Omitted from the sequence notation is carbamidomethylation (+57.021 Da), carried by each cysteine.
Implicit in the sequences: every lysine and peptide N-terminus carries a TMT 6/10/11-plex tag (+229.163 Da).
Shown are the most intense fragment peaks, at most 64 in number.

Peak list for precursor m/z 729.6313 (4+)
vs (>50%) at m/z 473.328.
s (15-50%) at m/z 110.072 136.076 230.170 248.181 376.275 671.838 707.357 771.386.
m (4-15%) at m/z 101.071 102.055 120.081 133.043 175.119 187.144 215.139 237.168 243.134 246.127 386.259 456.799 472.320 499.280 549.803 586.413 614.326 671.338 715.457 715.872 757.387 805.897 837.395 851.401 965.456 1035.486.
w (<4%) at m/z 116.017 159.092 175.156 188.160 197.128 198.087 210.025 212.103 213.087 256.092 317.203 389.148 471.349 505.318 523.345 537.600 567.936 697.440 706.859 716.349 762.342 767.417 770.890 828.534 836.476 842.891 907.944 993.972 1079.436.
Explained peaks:
- y1, 376.275
- y2, 473.328
- y2^2, 237.168
- y3, 586.413
- y4, 715.457
- y5, 828.534
- b4^2, 499.280
- b5^2, 549.803
- b6^2, 614.326
- b7^2, 671.838
- b8^2, 707.357
- b9^2, 771.386
- b10^2, 851.401
- b11^2, 907.944
- b12^2, 965.456
- b13^2, 993.972
- y4-H2O, 697.440
- b10-NH3^2, 842.891
- b14-H2O^2, 1035.486
- TI-CO internal, 187.144
- TI-H2O internal, 197.128
- TI internal, 215.139
- IE internal, 243.134
- CID internal, 389.148
- imm Q, 101.071
- imm E, 102.055
- imm C(cam), 133.043
- imm Y, 136.076
- whole tag, 230.170
Potential peptides:
1) KCSYTEDAQCIDGTIEIPK (prob. 0.99)
Chemical formula: C117[13C]12H210N27[15N]3O41S2; Monoisotopic mass: 2914.5025 Da; Explained intensity: 69%; Taxon: Bos taurus; Order taken from the database: K1-Y4

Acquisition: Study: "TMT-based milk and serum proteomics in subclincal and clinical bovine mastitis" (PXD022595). Organism of origin: Bos taurus. Sample details: material: serum. Cleavage enzyme: trypsin. Acquired on Q Exactive.